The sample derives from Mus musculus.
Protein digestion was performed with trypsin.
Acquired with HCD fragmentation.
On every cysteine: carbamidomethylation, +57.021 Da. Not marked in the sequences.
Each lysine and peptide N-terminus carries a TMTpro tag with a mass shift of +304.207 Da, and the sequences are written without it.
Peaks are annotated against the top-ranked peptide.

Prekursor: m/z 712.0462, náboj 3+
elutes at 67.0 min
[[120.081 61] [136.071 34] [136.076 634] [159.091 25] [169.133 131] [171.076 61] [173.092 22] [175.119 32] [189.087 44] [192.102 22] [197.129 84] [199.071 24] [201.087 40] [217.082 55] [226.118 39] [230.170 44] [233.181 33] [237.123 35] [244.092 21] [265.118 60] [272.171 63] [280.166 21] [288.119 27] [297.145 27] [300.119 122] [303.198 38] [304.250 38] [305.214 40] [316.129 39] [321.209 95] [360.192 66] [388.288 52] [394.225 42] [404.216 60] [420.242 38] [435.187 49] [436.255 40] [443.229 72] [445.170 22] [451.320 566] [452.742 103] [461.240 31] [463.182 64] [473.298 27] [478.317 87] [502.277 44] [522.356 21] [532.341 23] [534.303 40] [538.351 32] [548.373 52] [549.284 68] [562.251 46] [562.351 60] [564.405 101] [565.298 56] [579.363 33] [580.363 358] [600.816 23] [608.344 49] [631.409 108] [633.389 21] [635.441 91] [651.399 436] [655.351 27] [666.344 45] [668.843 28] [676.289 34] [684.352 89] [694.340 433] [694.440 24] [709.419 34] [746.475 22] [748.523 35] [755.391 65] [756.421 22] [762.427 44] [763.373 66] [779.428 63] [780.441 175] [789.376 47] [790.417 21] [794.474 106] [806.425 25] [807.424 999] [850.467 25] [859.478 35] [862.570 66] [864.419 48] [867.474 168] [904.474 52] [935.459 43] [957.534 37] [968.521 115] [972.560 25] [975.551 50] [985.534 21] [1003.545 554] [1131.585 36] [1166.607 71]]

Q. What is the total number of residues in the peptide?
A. The peptide is 13 residues long.

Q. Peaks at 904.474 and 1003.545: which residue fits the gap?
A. It works out to 99.071, which fits valine (V) (residue mass 99.068).

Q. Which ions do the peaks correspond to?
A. 451.320 (y1 +K); 580.363 (y2 +E); 651.399 (y3 +A); 780.441 (y4 +E); 867.474 (y5 +S); 968.521 (y6 +T); 1131.585 (y7 +Y); 436.255 (b1 +M); 565.298 (b2 +E); 694.340 (b3 +E); 807.424 (b4 +L); 904.474 (b5 +P); 1003.545 (b6 +V); 1166.607 (b7 +Y); 562.351 (y2-H2O); 633.389 (y3-H2O); 762.427 (y4-H2O); 655.351 (y9-H2O 2+); 985.534 (b6-H2O); 666.344 (a3); 779.428 (a4); 975.551 (a6); 169.133 (int. PV-CO); 171.076 (int. TS-H2O); 173.092 (int. EA-CO); 189.087 (int. TS); 197.129 (int. PV); 199.071 (int. SE-H2O); 201.087 (int. EA); 217.082 (int. SE); 237.123 (int. YT-CO); 265.118 (int. YT); 288.119 (int. SEA); 360.192 (int. PVY); 461.240 (int. PVYT); 136.076 (imm. Y); 305.214 (cleaved tag)

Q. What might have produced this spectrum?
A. MEELPVYTSEAEK 99%

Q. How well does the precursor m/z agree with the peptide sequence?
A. The m/z should be 712.0460 in theory, so the error is +0.3 ppm.